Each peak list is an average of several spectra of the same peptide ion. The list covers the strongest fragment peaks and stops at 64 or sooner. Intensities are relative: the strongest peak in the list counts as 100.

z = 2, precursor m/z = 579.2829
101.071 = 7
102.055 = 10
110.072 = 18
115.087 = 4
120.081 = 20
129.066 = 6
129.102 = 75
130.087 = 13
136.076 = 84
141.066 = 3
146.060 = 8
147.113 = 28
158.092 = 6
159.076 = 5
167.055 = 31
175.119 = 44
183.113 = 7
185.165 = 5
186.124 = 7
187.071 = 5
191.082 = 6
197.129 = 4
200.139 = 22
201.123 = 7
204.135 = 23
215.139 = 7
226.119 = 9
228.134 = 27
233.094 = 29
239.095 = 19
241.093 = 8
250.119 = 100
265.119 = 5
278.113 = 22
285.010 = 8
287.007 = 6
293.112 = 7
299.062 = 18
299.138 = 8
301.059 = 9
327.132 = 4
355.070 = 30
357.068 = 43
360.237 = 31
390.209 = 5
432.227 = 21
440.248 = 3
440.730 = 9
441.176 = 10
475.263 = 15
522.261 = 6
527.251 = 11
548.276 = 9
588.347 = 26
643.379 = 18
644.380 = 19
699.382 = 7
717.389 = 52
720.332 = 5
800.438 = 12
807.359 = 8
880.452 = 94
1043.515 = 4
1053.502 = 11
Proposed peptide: NYYELDGKR 99%
Elemental formula: C51H76N14O17
Matched intensity: 47%
Protein's organism: Escherichia coli
Annotation:
| m/z | ion |
|---|---|
| 102.06 | imm. E |
| 136.08 | imm. Y |
| 158.09 | y1-NH3 |
| 175.12 | y1 |
| 186.12 | int. GK |
| 250.12 | a2 |
| 265.12 | int. YE-CO |
| 278.11 | b2 |
| 293.11 | int. YE |
| 299.14 | int. YY-CO |
| 327.13 | int. YY |
| 360.24 | y3 |
| 440.73 | y7(2+) |
| 441.18 | b3 |
| 475.26 | y4 |
| 522.26 | y8(2+) |
| 588.35 | y5 |
| 699.38 | y6-H2O |
| 717.39 | y6 |
| 880.45 | y7 |
| 1043.52 | y8 |

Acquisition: The sample comes from Escherichia coli. Frag. method: HCD.